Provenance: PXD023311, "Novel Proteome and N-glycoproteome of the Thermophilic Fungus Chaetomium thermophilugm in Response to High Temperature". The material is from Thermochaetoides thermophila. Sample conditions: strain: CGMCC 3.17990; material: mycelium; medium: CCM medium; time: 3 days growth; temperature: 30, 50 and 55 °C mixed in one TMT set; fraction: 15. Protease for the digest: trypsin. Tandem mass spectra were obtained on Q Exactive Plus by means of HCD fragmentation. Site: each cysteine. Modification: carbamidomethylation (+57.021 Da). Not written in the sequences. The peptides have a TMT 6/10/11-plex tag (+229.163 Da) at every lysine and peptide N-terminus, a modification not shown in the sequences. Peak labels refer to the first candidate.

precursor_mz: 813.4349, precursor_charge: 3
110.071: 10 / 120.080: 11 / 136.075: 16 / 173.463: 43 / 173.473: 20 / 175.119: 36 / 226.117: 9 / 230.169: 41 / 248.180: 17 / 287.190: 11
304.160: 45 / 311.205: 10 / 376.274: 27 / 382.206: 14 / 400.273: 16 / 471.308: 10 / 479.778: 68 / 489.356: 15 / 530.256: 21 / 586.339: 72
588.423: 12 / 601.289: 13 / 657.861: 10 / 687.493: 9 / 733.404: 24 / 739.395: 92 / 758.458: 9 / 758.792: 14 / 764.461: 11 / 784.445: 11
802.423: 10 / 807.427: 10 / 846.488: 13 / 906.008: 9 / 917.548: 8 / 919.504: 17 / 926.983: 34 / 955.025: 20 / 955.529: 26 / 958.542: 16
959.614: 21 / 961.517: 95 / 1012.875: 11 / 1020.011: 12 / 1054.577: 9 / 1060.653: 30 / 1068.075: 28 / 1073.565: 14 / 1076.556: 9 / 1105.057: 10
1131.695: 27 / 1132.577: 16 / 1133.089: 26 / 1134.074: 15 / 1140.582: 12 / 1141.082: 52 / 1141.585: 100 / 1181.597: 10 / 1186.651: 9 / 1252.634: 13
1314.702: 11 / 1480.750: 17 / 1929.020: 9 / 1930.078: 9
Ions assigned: 120.080 (Imm-F), 136.075 (Imm-Y), 175.119 (y1), 230.169 (whole tag), 287.190 (b1), 304.160 (y2), 400.273 (b2), 471.308 (b3), 479.778 (y6++), 530.256 (y4), 586.339 (b4), 601.289 (y5), 657.861 (y10++), 733.404 (b5), 739.395 (y11++), 807.427 (parent-H2O+++), 846.488 (b6), 919.504 (b13++), 926.983 (y14++), 955.025 (b14++), 955.529 (b14++ M+1), 958.542 (y6), 961.517 (b7), 1020.011 (y16++), 1068.075 (b16++), 1073.565 (y7), 1076.556 (y17++), 1132.577 (b17++), 1181.597 (b9), 1186.651 (y8), 1252.634 (b10), 1314.702 (y10), 1480.750 (b12)
Suggested sequence: GLAN[+0.9840]FLDYGAIDKAPEER
Probability: 0.99
PTMs: deamidation on N4 | Chemical formula: C104[13C]8H174N24[15N]2O34 | Monoisotopic mass: 2437.2895 Da | Precursor mass error: -2.7 ppm | Bonds covered: 16 of 17 | Protein: Elongation factor Tu (CTHT_0065730, G0SGB5) | Position in protein: 82-99 | Taxon: Chaetomium thermophilum | Measured neutral mass: 2437.283 Da